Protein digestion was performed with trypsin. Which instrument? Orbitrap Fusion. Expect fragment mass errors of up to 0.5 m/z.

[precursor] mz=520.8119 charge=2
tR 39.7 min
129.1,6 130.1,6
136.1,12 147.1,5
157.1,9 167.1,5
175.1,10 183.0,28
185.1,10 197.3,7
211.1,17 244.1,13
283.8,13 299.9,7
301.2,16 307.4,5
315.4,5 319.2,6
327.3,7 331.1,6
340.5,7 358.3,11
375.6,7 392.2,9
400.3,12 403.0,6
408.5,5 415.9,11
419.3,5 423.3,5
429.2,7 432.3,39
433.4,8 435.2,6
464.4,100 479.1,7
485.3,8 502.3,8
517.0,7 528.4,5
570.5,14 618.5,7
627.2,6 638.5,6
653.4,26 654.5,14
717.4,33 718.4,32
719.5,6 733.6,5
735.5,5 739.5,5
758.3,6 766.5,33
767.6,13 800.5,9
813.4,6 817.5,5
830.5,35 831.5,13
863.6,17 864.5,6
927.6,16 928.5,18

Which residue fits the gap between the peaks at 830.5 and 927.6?
The interval measures 97.1 and matches proline (P), residue mass 97.1.

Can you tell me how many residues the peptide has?
A total of 10 residues.

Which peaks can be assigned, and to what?
m/z 147.1: y1 +K
m/z 244.1: y2 +P
m/z 301.2: y3 +G
m/z 400.3: y4 +V
m/z 570.5: y6 +AV
m/z 717.4: y7 +M[Oxidation]
m/z 830.5: y8 +L
m/z 415.9: y8++
m/z 927.6: y9 +P
m/z 464.4: y9++
m/z 211.1: b2 +IP
m/z 129.1: y1-H2O
m/z 130.1: y1-NH3
m/z 813.4: y8-NH3
m/z 831.5: y8 iso1

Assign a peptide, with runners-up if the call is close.
IPLM[Oxidation]AVVGPK - 99%

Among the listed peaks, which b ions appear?
b2.

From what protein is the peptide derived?
Threonine--tRNA ligase, chloroplastic/mitochondrial 2 (EMB2761, F4IFC5), residues 602 to 611; number of other genes with the same peptide: 4.